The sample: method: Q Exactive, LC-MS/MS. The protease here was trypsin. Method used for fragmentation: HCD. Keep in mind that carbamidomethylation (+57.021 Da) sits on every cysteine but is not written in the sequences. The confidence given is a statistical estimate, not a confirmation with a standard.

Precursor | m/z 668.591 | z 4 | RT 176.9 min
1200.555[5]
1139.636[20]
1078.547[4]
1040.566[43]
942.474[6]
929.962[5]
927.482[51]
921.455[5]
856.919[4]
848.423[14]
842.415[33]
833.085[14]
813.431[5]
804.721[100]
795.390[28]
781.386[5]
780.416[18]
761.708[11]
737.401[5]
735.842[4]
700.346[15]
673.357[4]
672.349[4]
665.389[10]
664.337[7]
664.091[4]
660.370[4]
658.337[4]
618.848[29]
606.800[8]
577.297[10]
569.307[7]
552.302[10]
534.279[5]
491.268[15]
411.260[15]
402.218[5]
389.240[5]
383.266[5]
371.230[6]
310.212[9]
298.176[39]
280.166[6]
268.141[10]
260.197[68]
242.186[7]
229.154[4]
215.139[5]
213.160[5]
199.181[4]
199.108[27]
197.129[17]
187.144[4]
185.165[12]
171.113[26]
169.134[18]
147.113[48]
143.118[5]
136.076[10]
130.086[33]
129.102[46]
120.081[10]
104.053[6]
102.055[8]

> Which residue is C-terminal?
The residue is lysine (K).

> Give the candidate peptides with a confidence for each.
(pyro)-QRTLSMIEEEIRAAQEREEELK (prob. 0.99)

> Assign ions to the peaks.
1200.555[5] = b10
1139.636[20] = n/a
1078.547[4] = n/a
1040.566[43] = n/a
942.474[6] = b8
929.962[5] = y15^2
927.482[51] = n/a
921.455[5] = y15-17^2
856.919[4] = n/a
848.423[14] = n/a
842.415[33] = b21^3
833.085[14] = n/a
813.431[5] = b7
804.721[100] = b20^3
795.390[28] = n/a
781.386[5] = n/a
780.416[18] = n/a
761.708[11] = b19^3
737.401[5] = n/a
735.842[4] = n/a
700.346[15] = b6
673.357[4] = n/a
672.349[4] = a6
665.389[10] = n/a
664.337[7] = precursor-17^4
664.091[4] = precursor-18^4
660.370[4] = n/a
658.337[4] = n/a
618.848[29] = n/a
606.800[8] = n/a
577.297[10] = y14^3
569.307[7] = b5
552.302[10] = n/a
534.279[5] = y13^3
491.268[15] = y12^3
411.260[15] = n/a
402.218[5] = y6^2
389.240[5] = y3
383.266[5] = n/a
371.230[6] = y3-18
310.212[9] = n/a
298.176[39] = n/a
280.166[6] = n/a
268.141[10] = b2
260.197[68] = y2
242.186[7] = y2-18
229.154[4] = n/a
215.139[5] = TL internal
213.160[5] = n/a
199.181[4] = n/a
199.108[27] = n/a
197.129[17] = TL-18 internal
187.144[4] = TL-28 internal
185.165[12] = n/a
171.113[26] = n/a
169.134[18] = n/a
147.113[48] = y1
143.118[5] = n/a
136.076[10] = n/a
130.086[33] = y1-17
129.102[46] = y1-18
120.081[10] = n/a
104.053[6] = immonium M
102.055[8] = immonium E

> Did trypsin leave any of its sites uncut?
3, C-terminal to R2, R12 and R17.